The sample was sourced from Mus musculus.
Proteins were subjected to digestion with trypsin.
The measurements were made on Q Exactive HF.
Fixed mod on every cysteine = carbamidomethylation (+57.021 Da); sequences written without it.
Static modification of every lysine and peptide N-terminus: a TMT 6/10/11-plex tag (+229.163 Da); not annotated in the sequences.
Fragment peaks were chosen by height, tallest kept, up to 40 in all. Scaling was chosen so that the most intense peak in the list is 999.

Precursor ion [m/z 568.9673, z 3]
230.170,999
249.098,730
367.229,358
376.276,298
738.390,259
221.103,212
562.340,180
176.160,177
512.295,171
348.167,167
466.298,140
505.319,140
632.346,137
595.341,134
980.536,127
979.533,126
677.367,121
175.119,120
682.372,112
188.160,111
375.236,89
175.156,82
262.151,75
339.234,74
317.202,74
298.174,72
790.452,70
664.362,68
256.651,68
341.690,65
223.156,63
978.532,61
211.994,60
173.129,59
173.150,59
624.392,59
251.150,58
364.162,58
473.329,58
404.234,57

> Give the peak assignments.
175.12 [y1] | 262.15 [y2] | 375.24 [y3] | 512.30 [y4] | 256.65 [y4²⁺] | 738.39 [y6] | 367.23 [b1] | 466.30 [b2] | 595.34 [b3] | 298.17 [b3²⁺] | 682.37 [b4] | 341.69 [b4²⁺] | 664.36 [b4-H2O] | 339.23 [a1] | 364.16 [int(PEH)] | 230.17 [intact tag]

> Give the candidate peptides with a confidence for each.
HVESIGDPEHISR
Conf.: confident